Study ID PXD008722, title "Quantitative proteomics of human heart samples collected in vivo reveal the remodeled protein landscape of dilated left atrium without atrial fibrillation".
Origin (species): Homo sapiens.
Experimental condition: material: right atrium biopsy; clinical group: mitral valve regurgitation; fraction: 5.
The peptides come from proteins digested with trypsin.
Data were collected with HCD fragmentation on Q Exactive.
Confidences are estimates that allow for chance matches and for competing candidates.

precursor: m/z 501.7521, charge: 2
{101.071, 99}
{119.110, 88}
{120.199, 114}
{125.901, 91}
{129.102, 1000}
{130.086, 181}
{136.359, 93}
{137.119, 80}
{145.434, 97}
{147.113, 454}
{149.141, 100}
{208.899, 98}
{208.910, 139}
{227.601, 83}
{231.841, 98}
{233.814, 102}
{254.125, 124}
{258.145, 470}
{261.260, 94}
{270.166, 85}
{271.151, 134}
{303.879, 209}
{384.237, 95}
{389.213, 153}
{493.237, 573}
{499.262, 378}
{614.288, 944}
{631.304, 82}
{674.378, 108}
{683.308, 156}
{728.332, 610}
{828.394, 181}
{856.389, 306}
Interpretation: NRIN(deam)DNQK
Match confidence: almost certain
Lower-ranked matches: none
Cleavages seen: 6 of 7
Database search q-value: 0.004
Protein's organism: Homo sapiens
Precursor neutral mass: 1001.490 Da
Order taken from the database: N1-R2
Ions assigned: 129.10 -> y1-H2O, 614.29 -> b5, 728.33 -> b6, 493.24 -> precursor-NH3(2+), 258.15 -> y2-NH3, 147.11 -> y1, 499.26 -> b4, 856.39 -> b7, 130.09 -> y1-NH3, 828.39 -> a7, 389.21 -> y3, 271.15 -> b2, 254.13 -> b2-NH3, 101.07 -> imm. Q, 384.24 -> b3